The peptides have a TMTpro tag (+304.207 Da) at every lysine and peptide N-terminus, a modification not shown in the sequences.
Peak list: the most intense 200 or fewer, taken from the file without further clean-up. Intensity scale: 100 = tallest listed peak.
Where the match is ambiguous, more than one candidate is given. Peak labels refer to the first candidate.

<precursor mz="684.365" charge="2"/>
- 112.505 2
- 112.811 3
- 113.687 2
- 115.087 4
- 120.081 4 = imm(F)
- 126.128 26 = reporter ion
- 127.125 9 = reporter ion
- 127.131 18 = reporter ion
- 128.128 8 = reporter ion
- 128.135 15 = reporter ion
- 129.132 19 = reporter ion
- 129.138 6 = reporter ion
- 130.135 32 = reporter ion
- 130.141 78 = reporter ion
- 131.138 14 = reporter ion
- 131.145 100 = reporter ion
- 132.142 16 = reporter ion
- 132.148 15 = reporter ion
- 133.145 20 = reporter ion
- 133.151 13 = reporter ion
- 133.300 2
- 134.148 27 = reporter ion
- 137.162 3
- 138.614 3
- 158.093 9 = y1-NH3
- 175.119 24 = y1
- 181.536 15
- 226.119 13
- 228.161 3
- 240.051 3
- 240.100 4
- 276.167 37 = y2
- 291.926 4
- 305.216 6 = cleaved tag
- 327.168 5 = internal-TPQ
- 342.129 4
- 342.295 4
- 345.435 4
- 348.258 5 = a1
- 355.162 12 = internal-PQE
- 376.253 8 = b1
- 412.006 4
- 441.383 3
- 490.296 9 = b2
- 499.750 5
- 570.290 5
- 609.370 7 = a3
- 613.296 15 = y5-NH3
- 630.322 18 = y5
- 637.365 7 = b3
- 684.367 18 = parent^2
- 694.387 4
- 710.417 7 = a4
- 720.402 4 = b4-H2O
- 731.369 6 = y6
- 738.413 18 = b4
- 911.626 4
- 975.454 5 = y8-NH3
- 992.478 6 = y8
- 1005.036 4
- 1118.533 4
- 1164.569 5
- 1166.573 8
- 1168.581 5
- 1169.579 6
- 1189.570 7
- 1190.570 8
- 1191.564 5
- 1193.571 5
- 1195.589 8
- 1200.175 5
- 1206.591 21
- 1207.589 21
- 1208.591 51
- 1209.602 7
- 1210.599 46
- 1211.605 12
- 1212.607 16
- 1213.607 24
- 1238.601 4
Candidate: ANFTPQETR (confidence 99%)
Formula: C53[13C]7H95N15[15N]2O19; Calculated monoisotopic mass: 1366.7166 Da; Share of listed intensity explained: 64%; Bond coverage: 6 of 8; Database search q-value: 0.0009; Protein: Breast carcinoma-amplified sequence 1 homolog (Bcas1, Q80YN3); Residues: 372-380; Species: Mus musculus; Residues the ladder does not order: P5-E7

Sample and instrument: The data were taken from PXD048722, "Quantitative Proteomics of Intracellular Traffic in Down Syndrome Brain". Sampled organism(s): Mus musculus. Proteins were cut into peptides with trypsin. Spectra from Orbitrap Fusion.